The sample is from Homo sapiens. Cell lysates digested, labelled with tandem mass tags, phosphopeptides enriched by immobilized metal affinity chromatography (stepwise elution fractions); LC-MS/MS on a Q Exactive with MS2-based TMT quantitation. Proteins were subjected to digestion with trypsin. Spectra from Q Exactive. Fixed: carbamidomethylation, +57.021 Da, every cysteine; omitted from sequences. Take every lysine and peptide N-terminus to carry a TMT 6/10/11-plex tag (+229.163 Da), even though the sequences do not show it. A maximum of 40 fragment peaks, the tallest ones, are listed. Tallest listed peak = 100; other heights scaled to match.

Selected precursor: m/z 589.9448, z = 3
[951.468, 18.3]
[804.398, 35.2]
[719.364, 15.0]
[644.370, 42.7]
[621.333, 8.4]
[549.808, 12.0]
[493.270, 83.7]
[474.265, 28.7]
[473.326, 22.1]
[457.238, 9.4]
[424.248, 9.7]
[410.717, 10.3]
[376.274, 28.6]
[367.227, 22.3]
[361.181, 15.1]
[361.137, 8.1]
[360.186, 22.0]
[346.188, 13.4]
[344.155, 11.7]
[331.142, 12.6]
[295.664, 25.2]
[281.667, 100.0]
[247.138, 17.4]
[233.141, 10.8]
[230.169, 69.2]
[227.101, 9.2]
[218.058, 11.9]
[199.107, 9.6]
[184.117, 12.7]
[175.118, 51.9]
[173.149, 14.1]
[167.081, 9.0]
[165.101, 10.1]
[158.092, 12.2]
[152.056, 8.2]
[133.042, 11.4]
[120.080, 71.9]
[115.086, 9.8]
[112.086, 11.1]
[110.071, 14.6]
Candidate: HGS[Phospho]PEFCGILGER
Confidence: fairly confident
Other candidates: n/a
Molecular formula: C70[13C]4H116N20[15N]O25PS; Monoisotopic mass: 1766.8014 Da; Mass error: +6.3 ppm; Share of listed intensity explained: 71%; Bonds covered: 8 of 12; Taxon: Homo sapiens; Measured neutral mass: 1766.813 Da; Stretches of unproven order: S3-E5, G8-I9, G11-E12
Peak annotations:
175.118: y1
361.181: y3
474.265: y4
644.370: y6
804.398: y7
951.468: y8
367.227: b1
184.117: b1^2
424.248: b2
158.092: y1-NH3
344.155: y3-NH3
457.238: y4-NH3
493.270: b3-H3PO4
247.138: b3-H3PO4^2
295.664: b4-H3PO4^2
719.364: b5-H3PO4
360.186: b5-H3PO4^2
199.107: int. PE-CO
218.058: int. CG
227.101: int. PE
331.142: int. CGI
110.071: immonium H
112.086: immonium R-NH3
120.080: immonium F
133.042: immonium C(cam)
230.169: cleaved tag